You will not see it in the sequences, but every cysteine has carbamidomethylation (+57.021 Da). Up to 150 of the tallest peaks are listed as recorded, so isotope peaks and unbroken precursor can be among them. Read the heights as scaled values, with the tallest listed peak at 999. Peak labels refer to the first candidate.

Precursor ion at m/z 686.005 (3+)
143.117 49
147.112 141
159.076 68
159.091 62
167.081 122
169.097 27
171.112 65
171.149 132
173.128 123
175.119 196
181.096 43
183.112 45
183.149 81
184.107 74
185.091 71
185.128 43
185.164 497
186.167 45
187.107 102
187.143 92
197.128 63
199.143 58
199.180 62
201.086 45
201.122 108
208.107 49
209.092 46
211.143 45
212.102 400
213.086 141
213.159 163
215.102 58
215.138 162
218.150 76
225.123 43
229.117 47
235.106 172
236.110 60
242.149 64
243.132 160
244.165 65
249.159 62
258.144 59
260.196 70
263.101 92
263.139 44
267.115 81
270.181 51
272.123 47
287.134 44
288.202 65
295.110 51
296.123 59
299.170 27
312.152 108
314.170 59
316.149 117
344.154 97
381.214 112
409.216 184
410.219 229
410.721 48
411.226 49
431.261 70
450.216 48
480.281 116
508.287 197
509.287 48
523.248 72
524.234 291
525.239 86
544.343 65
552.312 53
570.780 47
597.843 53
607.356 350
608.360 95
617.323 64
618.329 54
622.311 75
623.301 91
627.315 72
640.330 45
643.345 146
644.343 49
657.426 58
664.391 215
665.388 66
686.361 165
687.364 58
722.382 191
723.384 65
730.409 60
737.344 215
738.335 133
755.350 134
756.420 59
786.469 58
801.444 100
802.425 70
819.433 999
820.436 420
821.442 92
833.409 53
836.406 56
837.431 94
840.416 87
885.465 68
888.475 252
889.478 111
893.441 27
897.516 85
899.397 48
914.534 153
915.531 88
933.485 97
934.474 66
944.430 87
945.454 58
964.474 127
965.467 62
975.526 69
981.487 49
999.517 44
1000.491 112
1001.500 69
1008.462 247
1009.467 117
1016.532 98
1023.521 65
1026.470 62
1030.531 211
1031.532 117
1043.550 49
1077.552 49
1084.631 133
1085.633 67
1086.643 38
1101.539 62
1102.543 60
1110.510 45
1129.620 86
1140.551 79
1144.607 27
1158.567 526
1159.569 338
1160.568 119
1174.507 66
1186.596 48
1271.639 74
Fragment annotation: 175.119: y1, 208.107: b2-H2O, 209.092: b2-NH3, 272.123: int DVG, 296.123: b3-NH3, 312.152: int PDV, 314.170: int VDV, 316.149: int SLD, 409.216: y3, 410.219: y7^2+, 410.721: y7^2+ 13C, 411.226: int PDVV, 508.287: y4, 509.287: y4 13C, 523.248: b5-H2O, 524.234: b5-NH3, 525.239: b5-NH3 13C, 607.356: y5, 608.360: y5 13C, 622.311: b6-H2O, 623.301: b6-NH3, 640.330: b6, 722.382: y6, 723.384: y6 13C, 737.344: b7-H2O, 738.335: b7-NH3, 755.350: b7, 819.433: y7, 820.436: y7 13C, 821.442: y7 13C2, 836.406: b8-H2O, 893.441: b9-H2O, 933.485: y8, 964.474: y18^2+, 1008.462: b10-H2O, 1009.467: b10-H2O 13C, 1026.470: b10, 1030.531: y9, 1031.532: y9 13C
Match: QPSLDVDVGDPNPDVVSFR, probability 99%
Elemental formula: C89H138N24O32; Calculated monoisotopic mass: 2054.9909 Da; Matched intensity: 37%; Cleavages seen: 11 of 18; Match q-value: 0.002
Likely co-fragmented peptide: VLGTDELYGYLK, 2+, precursor 685.86. Ions: 147.112: y1, 213.159: b2, 260.196: y2, 270.181: b3, 480.281: y4, 643.345: y5, 885.465: y7, 1000.491: y8, 1101.539: y9, 1158.567: y10

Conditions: Sample: Mus musculus. The sample: material: whole brain; genotype: wild type (Grb2 fl/fl control). The protein sample was treated with trypsin for digestion. Acquired on Q Exactive Plus with HCD.